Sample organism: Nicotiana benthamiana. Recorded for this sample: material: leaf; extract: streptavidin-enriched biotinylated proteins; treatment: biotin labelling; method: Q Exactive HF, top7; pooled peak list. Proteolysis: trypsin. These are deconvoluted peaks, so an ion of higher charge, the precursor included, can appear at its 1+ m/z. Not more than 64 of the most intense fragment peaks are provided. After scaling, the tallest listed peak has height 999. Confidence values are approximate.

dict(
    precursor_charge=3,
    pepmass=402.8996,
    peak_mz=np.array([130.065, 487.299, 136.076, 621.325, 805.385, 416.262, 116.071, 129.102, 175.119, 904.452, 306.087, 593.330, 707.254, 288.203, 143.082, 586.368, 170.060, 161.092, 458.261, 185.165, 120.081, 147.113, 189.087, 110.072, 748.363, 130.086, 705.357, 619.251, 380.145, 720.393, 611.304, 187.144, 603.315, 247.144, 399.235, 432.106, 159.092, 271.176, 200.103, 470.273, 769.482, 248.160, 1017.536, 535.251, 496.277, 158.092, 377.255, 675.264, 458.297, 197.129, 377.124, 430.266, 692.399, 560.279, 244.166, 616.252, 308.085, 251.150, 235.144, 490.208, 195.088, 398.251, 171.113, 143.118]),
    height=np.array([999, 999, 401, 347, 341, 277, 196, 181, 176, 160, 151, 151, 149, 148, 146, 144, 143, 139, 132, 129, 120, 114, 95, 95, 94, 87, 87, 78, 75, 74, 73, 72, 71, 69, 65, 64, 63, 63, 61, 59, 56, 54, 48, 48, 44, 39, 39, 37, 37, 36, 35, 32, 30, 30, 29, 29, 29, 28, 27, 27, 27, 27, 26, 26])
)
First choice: KISEYVAQLR (very strong, 99%)
Chemical formula: C54H91N15O16
Calculated mass: 1205.6768 Da
Error: +0.1 ppm
Explained intensity: 42%
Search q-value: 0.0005
Neutral mass: 1205.677 Da
Order not fixed by the main ion series: K1-E4
Marked peaks:
| m/z | ion |
|---|---|
| 175.119 | y1 |
| 288.203 | y2 |
| 416.262 | y3 |
| 487.299 | y4 |
| 586.368 | y5 |
| 458.261 | b4 |
| 621.325 | b5 |
| 720.393 | b6 |
| 158.092 | y1-NH3 |
| 271.176 | y2-NH3 |
| 398.251 | y3-H2O |
| 399.235 | y3-NH3 |
| 470.273 | y4-NH3 |
| 603.315 | b5-H2O |
| 430.266 | a4 |
| 593.330 | a5 |
| 692.399 | a6 |
| 380.145 | internal SEY |
| 136.076 | imm. Y |